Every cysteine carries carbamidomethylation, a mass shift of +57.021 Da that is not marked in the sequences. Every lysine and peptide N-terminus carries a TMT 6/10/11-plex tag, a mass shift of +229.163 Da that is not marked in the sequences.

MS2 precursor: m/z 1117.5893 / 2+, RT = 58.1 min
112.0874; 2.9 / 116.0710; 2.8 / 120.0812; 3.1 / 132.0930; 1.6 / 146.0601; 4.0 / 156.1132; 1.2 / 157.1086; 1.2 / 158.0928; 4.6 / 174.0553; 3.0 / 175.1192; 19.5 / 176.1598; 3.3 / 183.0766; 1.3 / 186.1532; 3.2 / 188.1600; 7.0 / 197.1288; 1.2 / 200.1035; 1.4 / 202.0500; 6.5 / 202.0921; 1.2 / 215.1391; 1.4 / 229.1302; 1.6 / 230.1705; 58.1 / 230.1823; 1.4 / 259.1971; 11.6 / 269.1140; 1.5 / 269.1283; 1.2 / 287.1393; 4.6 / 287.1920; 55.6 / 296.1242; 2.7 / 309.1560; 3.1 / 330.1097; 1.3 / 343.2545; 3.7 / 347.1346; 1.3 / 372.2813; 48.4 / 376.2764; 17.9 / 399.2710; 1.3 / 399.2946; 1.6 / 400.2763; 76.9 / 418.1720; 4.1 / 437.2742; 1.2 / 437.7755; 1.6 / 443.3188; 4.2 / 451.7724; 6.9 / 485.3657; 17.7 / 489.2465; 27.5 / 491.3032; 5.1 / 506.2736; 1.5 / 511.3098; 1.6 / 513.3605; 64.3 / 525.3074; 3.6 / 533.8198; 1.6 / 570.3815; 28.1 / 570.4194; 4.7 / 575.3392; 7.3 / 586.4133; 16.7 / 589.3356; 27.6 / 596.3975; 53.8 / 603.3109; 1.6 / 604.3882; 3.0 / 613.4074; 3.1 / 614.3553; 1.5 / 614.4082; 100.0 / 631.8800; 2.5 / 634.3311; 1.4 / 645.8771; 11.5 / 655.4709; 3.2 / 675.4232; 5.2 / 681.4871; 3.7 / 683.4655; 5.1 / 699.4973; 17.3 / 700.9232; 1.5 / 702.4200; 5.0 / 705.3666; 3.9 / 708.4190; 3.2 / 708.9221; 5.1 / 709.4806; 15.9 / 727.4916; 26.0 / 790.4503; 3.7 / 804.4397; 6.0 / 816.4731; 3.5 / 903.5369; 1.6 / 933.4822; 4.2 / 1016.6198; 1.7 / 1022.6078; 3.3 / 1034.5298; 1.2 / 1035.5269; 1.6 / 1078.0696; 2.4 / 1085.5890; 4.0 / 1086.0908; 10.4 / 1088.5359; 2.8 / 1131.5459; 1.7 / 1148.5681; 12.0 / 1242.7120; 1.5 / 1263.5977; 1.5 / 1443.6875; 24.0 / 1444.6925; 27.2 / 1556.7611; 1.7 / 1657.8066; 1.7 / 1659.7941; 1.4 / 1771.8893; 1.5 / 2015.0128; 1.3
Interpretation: GLLTIPM(+15.99)DNTEVAQW(+31.99)LR (fairly confident)
Modified residues: oxidation on M7 and dioxidation on W15; Source protein: Golgi-specific brefeldin A-resistance guanine nucleotide exchange factor 1 (Gbf1, Q6DFZ1); Residues: 725-741; Protein's organism: Mus musculus; Residues whose order the peaks leave open: P6-M7, W15-L16
Annotated peaks:
ion	m/z
b4	614.4082
b2	400.2763
b3	513.3605
cleaved tag	230.1705
b1	287.1920
b4-18	596.3975
a2	372.2813
y3-17	489.2465
y12-64 isotope	1444.6925
b5	727.4916
y12-64	1443.6875
y1	175.1192
a3	485.3657
a5	699.4973
a4	586.4133
b5-18	709.4806
y9	1148.5681
a1	259.1971
y6	804.4397
y1-17	158.0928
y7	933.4822
int. AQW(+31.99)	418.1720
precursor-64^2+	1085.5890
y5	705.3666
b8-64	1022.6078
Imm-R-17	112.0874
y9-17	1131.5459
y3	506.2736
y10	1263.5977
y4	634.3311
int. LT	215.1391
int. AQ	200.1035
int. QW(+31.99)	347.1346
y1-18	157.1086
y8	1034.5298
int. LT-18	197.1288

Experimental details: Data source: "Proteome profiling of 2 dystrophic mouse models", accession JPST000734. The biological material was derived from Mus musculus. Experimental condition: strain: C57BL/6 background; material: tibialis anterior muscle; health: mixed: healthy and Duchenne muscular dystrophy models; time: 16 weeks of age; multiplexed genotypes: wild type, mdx, mdx52 (3 mice each); fraction: IEF fraction 37. Proteolytic enzyme: trypsin. Which instrument and fragmentation? Q Exactive and HCD.